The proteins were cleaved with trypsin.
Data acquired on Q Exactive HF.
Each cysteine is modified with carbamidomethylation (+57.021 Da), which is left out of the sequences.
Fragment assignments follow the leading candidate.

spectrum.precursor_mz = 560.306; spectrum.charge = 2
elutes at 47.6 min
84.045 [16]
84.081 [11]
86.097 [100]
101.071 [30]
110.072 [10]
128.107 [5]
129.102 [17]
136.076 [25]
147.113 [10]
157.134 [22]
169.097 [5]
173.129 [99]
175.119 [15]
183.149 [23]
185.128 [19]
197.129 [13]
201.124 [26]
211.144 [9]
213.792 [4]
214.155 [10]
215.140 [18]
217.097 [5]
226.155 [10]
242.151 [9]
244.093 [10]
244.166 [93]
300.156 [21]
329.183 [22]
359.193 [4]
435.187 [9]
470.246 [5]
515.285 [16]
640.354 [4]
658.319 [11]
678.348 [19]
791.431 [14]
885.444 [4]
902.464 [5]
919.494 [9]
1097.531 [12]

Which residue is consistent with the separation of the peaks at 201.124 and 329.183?
For a gap of 128.059, the match is glutamine (Q), with residue mass 128.059.

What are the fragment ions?
147.113: y1+, 244.166: y2+, 359.193: y3+, 515.285: y5+, 678.348: y6+, 791.431: y7+, 919.494: y8+, 201.124: b2+, 329.183: b3+, 129.102: y1-H2O+, 226.155: y2-H2O+, 902.464: y8-NH3+, 173.129: a2+, 214.155: IQ-CO internal, 242.151: IQ internal, 435.187: YGVD internal, 84.045: imm Q-NH3, 84.081: imm K-NH3, 86.097: imm L/I, 101.071: imm Q, 136.076: imm Y

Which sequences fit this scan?
SIQLYGVDPK - secure, 99%